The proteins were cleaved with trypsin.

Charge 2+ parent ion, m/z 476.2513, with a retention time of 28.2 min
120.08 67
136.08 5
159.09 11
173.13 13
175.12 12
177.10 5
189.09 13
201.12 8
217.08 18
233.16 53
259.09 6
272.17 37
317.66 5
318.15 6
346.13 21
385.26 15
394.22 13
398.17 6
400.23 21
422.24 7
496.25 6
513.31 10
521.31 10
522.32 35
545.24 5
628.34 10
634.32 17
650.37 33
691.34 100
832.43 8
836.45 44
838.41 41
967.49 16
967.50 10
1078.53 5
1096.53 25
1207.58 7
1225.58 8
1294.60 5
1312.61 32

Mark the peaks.
691.34 (y6), 120.08 (imm. F), 233.16 (a2), 838.41 (y7), 634.32 (y5), 422.24 (y3), 398.17 (GPDQ internal), 317.66 (y5^2+)

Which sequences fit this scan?
LFGPDQFK (prob. 0.95)
Apparently also in the isolation window: AHSSIVGFDLPQR/3 at m/z 476.25, with 175.12 (y1), 400.23 (y3), 496.25 (b5), 513.31 (y4), 628.34 (y5), 832.43 (y7)